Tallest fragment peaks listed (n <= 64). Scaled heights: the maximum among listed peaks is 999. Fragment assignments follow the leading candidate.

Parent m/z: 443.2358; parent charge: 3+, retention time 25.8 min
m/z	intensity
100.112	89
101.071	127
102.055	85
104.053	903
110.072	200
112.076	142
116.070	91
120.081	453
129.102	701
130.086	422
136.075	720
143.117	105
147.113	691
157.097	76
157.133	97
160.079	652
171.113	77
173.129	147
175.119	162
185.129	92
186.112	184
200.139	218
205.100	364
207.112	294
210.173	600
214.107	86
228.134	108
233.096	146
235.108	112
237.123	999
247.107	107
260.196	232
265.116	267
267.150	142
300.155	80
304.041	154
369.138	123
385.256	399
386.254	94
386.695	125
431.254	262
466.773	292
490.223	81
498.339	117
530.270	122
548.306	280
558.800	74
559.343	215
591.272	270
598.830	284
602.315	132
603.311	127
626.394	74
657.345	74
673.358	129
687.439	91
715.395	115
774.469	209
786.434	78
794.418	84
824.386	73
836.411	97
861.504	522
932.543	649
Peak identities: 147.113: y1 +K, 260.196: y2 +L, 559.343: y5 +DAL, 687.439: y6 +K, 774.469: y7 +S, 861.504: y8 +S, 431.254: y8²⁺, 932.543: y9 +A, 466.773: y9²⁺, 548.306: y10²⁺ +Y, 598.830: y11²⁺ +T, 233.096: b2 +MT, 129.102: y1-H2O, 130.086: y1-NH3, 205.100: a2, 157.133: AL-CO internal, 185.129: AL internal, 207.112: YA-CO internal, 235.108: YA internal, 237.123: TY-CO internal, 247.107: TY-H2O internal, 265.116: TY internal, 300.155: DAL internal, 104.053: immonium M, 136.075: immonium Y
Candidates, best first:
1. MTYASSKDALLK | 99%
PTMs: none; Molecular formula: C58H98N14O19S; Calculated monoisotopic mass: 1326.6853 Da; Backbone bonds with an ion: 9 of 11; Stretches of unproven order: D8-L10

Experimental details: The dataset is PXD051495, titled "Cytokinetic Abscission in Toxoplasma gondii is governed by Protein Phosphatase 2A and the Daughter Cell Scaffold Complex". Source species: Toxoplasma gondii. The digestion used trypsin. The mass spectrometer was Q Exactive HF.